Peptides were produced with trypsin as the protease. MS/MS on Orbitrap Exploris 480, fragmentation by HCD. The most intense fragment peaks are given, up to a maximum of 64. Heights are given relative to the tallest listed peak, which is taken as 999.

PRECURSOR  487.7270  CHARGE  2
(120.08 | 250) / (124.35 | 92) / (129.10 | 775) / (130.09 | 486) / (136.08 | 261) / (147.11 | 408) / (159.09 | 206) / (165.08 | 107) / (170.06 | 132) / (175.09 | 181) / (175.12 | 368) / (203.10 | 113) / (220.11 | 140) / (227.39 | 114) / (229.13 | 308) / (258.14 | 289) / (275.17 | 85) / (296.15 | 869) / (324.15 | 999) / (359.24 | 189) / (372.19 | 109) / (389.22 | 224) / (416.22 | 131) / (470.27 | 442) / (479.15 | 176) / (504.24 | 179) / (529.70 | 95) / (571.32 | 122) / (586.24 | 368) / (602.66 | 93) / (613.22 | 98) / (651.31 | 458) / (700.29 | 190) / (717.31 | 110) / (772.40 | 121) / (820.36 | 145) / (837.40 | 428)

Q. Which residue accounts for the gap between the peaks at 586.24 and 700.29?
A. Observed difference: 114.05. Matching residue: asparagine (N). Residue mass: 114.04.

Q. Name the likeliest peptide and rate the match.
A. HWFDNQK
Probability correct: 99%
Not ruled out: none

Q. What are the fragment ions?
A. 147.11 = y1 | 275.17 = y2 | 389.22 = y3 | 504.24 = y4 | 651.31 = y5 | 837.40 = y6 | 324.15 = b2 | 586.24 = b4 | 700.29 = b5 | 129.10 = y1-H2O | 130.09 = y1-NH3 | 258.14 = y2-NH3 | 372.19 = y3-NH3 | 820.36 = y6-NH3 | 296.15 = a2 | 120.08 = Imm-F | 159.09 = Imm-W

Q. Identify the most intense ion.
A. The ion observed at m/z 324.15 is b2. It represents the first 2 residues (HW), charge 1+.

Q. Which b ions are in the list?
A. b2, b4 and b5.

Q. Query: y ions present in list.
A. y1, y2, y3, y4, y5 and y6.